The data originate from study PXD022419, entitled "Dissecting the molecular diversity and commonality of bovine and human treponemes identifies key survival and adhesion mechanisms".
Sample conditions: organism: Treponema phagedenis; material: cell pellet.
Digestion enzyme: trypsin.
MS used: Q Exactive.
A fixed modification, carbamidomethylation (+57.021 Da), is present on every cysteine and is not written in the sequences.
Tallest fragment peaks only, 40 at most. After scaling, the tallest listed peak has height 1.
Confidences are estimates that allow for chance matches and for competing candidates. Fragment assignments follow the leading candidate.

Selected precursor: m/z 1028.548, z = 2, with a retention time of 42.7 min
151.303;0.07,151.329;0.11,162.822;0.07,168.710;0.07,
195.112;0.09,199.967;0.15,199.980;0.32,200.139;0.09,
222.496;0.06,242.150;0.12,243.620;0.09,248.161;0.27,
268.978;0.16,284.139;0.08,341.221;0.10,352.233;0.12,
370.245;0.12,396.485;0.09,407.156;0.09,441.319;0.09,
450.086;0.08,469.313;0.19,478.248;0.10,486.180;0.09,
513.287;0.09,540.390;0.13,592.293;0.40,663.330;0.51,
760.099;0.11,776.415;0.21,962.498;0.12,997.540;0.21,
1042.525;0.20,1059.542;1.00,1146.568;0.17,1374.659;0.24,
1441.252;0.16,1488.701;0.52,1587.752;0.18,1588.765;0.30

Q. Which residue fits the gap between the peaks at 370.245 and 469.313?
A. The residue matching the gap of 99.068 is valine (V), residue mass 99.068.

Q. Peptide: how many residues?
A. It has 18 residues.

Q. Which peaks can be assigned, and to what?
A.
int IQ: 242.150
y2+: 248.161
int PW: 284.139
b3-H2O+: 352.233
b3+: 370.245
a4+: 441.319
b4+: 469.313
y4+: 478.248
y5+: 592.293
y6+: 663.330
y7+: 776.415
y8+: 962.498
b9+: 997.540
y9-NH3+: 1042.525
y9+: 1059.542
y10+: 1146.568
y12+: 1374.659
y13+: 1488.701
y14+: 1587.752
y14+ iso1: 1588.765

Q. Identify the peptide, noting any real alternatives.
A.
* KIQVVNNNSPWLANTETK, high, 99%

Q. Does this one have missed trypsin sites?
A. The number of missed sites is 1: after K1.